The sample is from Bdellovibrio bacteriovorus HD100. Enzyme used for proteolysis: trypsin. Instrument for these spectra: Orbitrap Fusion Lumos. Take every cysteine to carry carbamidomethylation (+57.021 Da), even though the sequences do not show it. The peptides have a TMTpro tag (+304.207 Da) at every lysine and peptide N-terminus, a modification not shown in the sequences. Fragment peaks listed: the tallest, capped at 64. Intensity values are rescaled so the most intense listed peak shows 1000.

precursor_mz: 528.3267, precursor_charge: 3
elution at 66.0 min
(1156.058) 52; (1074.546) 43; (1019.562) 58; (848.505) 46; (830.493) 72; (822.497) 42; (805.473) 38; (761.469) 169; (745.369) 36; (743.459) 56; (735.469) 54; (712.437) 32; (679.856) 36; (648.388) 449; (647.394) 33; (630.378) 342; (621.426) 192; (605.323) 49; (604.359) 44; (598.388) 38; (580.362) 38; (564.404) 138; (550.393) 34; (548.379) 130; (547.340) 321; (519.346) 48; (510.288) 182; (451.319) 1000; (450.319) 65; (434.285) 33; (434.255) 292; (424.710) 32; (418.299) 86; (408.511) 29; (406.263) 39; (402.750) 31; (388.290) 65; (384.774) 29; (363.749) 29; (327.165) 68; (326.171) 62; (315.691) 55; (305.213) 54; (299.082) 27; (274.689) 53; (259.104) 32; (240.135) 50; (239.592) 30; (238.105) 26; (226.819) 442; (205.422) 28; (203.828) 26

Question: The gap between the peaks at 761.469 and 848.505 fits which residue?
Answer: Measured gap 87.036 versus residue mass 87.032: a match to serine (S).

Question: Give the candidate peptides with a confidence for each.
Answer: EITLSNGLK
Certainty: firm
Could also be: -

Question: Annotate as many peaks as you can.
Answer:
m/z 451.319: y1 +K
m/z 564.404: y2 +L
m/z 621.426: y3 +G
m/z 735.469: y4 +N
m/z 822.497: y5 +S
m/z 434.255: b1 +E
m/z 547.340: b2 +I
m/z 648.388: b3 +T
m/z 761.469: b4 +L
m/z 848.505: b5 +S
m/z 1019.562: b7 +NG
m/z 805.473: y5-17
m/z 402.750: y5-18(2+)
m/z 630.378: b3-18
m/z 743.459: b4-18
m/z 830.493: b5-18
m/z 406.263: a1
m/z 519.346: a2
m/z 259.104: internal SNG
m/z 305.213: tag ion

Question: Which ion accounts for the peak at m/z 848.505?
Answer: m/z 848.505 represents b5, namely the first 5 residues (EITLS), charge 1+.

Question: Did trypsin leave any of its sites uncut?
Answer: No.

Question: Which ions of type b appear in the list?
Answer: b1, b2, b3, b4, b5 and b7.